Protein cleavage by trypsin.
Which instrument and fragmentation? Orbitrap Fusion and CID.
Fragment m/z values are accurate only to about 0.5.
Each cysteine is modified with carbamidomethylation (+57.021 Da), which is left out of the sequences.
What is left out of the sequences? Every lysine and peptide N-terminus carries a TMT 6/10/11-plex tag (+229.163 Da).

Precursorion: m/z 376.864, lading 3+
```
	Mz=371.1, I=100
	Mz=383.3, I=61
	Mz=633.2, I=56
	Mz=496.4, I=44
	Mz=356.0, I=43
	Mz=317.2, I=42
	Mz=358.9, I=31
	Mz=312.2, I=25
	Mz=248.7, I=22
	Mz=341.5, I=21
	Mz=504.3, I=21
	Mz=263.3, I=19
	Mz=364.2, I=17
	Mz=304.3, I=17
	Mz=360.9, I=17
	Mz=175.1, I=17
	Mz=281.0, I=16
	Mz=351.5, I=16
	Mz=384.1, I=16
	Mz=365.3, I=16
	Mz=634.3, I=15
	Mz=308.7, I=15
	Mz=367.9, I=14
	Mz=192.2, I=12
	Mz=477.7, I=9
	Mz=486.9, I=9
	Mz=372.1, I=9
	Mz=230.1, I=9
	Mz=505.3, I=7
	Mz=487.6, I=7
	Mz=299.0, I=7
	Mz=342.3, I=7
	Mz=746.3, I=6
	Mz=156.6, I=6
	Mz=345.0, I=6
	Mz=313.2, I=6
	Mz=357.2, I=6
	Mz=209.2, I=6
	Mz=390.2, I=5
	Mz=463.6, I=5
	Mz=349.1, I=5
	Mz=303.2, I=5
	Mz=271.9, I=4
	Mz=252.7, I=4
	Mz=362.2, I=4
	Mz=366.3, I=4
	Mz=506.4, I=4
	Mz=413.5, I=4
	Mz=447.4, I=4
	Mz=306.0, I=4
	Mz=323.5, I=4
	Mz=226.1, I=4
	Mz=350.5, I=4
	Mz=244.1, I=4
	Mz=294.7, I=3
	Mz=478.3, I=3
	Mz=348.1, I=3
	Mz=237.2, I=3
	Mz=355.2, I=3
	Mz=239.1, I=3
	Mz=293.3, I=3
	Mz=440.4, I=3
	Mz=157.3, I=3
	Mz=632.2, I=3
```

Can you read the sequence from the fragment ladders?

The precursor, m/z 376.864 with charge state 3+, has neutral mass 1127.570 Da.

y series from the C-terminal end, starting value H2O + H+ (19.018):
y1 175.1: +156.1 = R
y2 312.2: +137.1 = H
y3 383.3: +71.1 = A
y4 496.4: +113.1 = L/I
How far from the last y ion to MH+? 632.2 = a gap, left open

Stepping through the b ions from the N-terminus, beginning from a proton (1.007):
b1 390.2: +389.2 = C(+57.02) with the terminal +229.16
b2 504.3: +114.1 = N
b3 633.2: +128.9 = E
b4 746.3: +113.1 = L/I
Interval from the last b ion to the full peptide (MH+ less H2O): 364.3 = a gap, left open

The peptide that matches is CNELAHR, with a calculated mass of 1127.571 Da. The masses do not tell L from I, so that choice is not read from the ladders.

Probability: 0.99
Marked peaks:
y_1	175.1
y_3 2+	192.2
y_4 2+	248.7
y_5-H2O 2+	304.3
y_2	312.2
b_3 2+	317.2
a_1	362.2
precursor-H2O 3+	371.1
y_3	383.3
y_3 M+1	384.1
b_1	390.2
b_6 2+	477.7
y_4	496.4
b_2	504.3
b_2 M+1	505.3
b_3	633.2
b_3 M+1	634.3
b_4	746.3